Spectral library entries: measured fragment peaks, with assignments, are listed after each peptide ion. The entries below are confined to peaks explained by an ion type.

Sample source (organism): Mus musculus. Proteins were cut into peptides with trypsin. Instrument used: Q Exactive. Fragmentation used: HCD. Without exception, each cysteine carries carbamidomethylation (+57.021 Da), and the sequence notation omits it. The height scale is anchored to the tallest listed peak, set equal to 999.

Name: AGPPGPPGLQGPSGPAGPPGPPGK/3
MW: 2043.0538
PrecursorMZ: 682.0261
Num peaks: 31
155.0814 155 internal GP
224.1019 118 internal GPS-18
226.1184 240 b3
242.1134 183 internal GPS
252.1332 117 internal GPP
301.1877 140 y3
325.1857 236 y7^2+
380.1934 368 b5
398.2419 220 y4
437.7446 785 y10^2+
466.2575 279 y11^2+
477.2471 326 b6
503.2650 126 internal PPGPPG
552.3185 262 y6
558.2991 275 y13^2+
574.2980 190 b7
586.8102 371 y14^2+
649.3677 999 y7
706.3909 859 y8
744.4066 438 b9
777.4217 229 y9
784.4147 169 y18^2+
832.9427 181 y19^2+
833.4457 341 y19^2+ isotope
872.4584 280 b10
874.4793 962 y10
929.4849 305 b11
931.5079 387 y11
1018.5406 340 y12
1115.5802 166 y13
1170.5961 231 b14
Est. probability: 99%

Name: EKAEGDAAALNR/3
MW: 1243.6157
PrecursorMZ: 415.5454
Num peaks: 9
175.1182 356 y1
240.1327 96 b2-18
272.1336 146 y2-17
289.1622 223 y2
329.1805 123 b3
402.2440 748 y3
473.2825 999 y4
544.3218 288 y5
615.3544 178 y6
Est. probability: 99%

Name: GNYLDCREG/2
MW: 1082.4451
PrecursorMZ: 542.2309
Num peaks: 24
136.0758 644 imm(Y)
155.0451 155 b2-17
172.0717 348 b2
187.0708 21 y2-18
249.1595 158 internal YL-28
276.0648 18 internal DC
277.1548 35 internal YL
307.1388 47 a3
318.1079 60 b3-17
335.1349 234 b3
344.1579 18 y3-17
361.1835 64 y3
392.1824 22 internal YLD
431.1928 22 b4-17
432.1662 29 internal DCR
446.1817 12 internal CRE
503.2054 21 y4-18
504.1884 15 y4-17
521.2139 813 y4
561.2104 27 internal DCRE
618.2247 24 y5-18
636.2409 999 y5
749.3245 626 y6
912.3889 294 y7
Est. probability: 99%

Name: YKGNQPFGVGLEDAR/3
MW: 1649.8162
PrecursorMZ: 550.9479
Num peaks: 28
136.0759 260 imm(Y)
143.1179 164 internal GL-28
171.1124 64 internal GL
175.1196 184 y1
215.1394 193 internal LE-28
217.1336 189 internal PF-28
243.1338 221 internal LE
245.1283 53 internal PF
246.1562 769 y2
292.1663 73 b2
302.1504 85 internal PFG
361.1844 127 y3
401.2202 56 internal PFGV
458.2411 57 internal PFGVG
490.2272 350 y4
574.2632 154 b5-17
591.2884 218 b5
603.3110 142 y5
642.3263 40 y6-18
660.3322 999 y6
759.4053 109 y7
816.4227 667 y8
835.4123 41 b7
875.4042 55 b8-17
892.4324 165 b8
963.4943 98 y9
1048.5310 48 b10
1060.5525 40 y10
Est. probability: 99%

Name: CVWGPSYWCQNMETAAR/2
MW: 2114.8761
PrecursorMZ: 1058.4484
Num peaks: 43
133.0428 86 a1
136.0756 64 imm(Y)
155.0809 36 internal GP
157.0963 37 internal PS-28
159.0915 243 imm(W)
175.1189 165 y1
185.0915 56 internal PS
224.1021 39 internal GPS-18
232.1111 999 a2
242.1136 40 internal GPS
244.1078 38 internal WG
246.1553 102 y2
260.1059 693 b2
317.1921 120 y3
330.1457 68 internal PSY-18
348.1552 46 internal PSY
350.1489 38 internal YW
418.2396 267 y4
446.1846 212 b3
503.2065 349 b4
547.2824 133 y5
678.3255 97 y6
792.3671 196 y7
807.3445 95 y13^2+
832.3475 39 b7-18
835.8574 43 y14^2+
836.3521 74 y14^2+ isotope
903.4012 46 y8-17
920.4263 203 y8
928.8953 53 y15^2+
1063.4393 38 y9-17
1080.4567 592 y9
1249.5162 40 y10-17
1266.5372 638 y10
1429.5984 222 y11
1516.6337 132 y12
1596.6473 41 y13-17
1613.6857 491 y13
1653.6842 35 y14-17
1654.6847 39 y14-17 isotope
1670.7086 608 y14
1856.7883 174 y15
1857.7843 216 y15 isotope
Est. probability: 99%

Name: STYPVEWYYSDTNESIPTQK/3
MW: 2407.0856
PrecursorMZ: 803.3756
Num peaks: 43
130.0861 52 y1-17
136.0762 994 imm(Y)
147.1134 88 y1
159.0915 52 imm(W)
161.0925 41 a2
169.1346 107 internal PV-28
171.0768 55 b2-18
181.0970 38 internal PT-18
189.0871 55 b2
197.1292 93 internal PV
199.1080 39 internal PT
201.1235 33 internal SI
237.1238 62 internal TY-28
244.0931 43 internal NE
257.1617 44 y2-18
258.1447 87 y2-17
265.1190 44 internal TY
275.1725 74 y2
299.1400 60 internal YY-28
309.1562 85 internal PTQ-18
316.1299 37 internal EW
326.1718 243 internal PVE
327.1326 43 internal YY
327.1692 86 internal PTQ
334.1407 144 b3-18
345.1415 33 internal TNE
350.1493 35 internal WY
376.2196 78 y3
455.2612 151 y4-18
473.2737 999 y4
512.2511 92 internal PVEW
586.3602 82 y5
673.3881 151 y6
675.3181 94 internal PVEWY
677.3168 34 b6
838.3792 55 internal PVEWYY
845.3931 50 b7-18
863.3925 41 b7
916.4788 61 y8
1132.5455 50 y10
1202.5471 35 y11-17
1219.5724 95 y11
1382.6532 38 y12
Est. probability: 99%